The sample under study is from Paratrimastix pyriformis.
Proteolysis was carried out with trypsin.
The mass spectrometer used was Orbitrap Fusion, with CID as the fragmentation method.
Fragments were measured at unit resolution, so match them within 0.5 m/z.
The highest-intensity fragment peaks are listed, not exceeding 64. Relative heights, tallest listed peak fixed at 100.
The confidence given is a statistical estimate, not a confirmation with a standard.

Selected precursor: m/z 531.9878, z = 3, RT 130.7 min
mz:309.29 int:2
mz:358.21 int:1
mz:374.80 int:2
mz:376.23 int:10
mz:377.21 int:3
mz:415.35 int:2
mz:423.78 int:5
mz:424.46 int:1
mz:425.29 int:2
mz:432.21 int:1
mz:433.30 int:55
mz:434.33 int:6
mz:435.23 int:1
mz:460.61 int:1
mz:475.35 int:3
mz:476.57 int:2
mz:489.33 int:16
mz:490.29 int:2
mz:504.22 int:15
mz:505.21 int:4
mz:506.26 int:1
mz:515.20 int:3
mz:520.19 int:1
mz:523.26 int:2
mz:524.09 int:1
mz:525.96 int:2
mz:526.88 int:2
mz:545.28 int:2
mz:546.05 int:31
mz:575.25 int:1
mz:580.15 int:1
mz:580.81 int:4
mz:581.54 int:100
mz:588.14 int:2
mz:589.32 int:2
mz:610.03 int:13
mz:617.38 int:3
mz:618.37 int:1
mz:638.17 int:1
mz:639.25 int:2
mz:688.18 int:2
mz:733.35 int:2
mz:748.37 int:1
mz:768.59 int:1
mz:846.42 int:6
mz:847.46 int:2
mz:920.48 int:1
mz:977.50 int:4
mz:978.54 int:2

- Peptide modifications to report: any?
  Affirmative: a TMT 6/10/11-plex tag on the N-terminus and a TMT 6/10/11-plex tag on K11.

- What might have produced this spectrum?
  [TMT6plex]-TIMSAIMLAGK[TMT6plex] [very high, 99%]

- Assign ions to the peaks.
    376.23 y1
  433.30 y2
  504.22 y3
  617.38 y4
  309.29 y4++
  374.80 y5++
  733.35 b5
  846.42 b6
  423.78 b6++
  977.50 b7
  489.33 b7++
  546.05 b8++
  581.54 b9++
  610.03 b10++
  377.21 y1 iso1
  434.33 y2 iso1
  505.21 y3 iso1
  618.37 y4 iso1
  847.46 b6 iso1
  978.54 b7 iso1

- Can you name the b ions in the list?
  b5, b6, b7, b8, b9 and b10.

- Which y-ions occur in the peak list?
  y1, y2, y3, y4 and y5.

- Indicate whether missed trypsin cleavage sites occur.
  Missed sites: 0.

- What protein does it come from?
  G-patch domain protein (PAPYR_7847, A0ABQ8UC12), residues 1529 to 1539.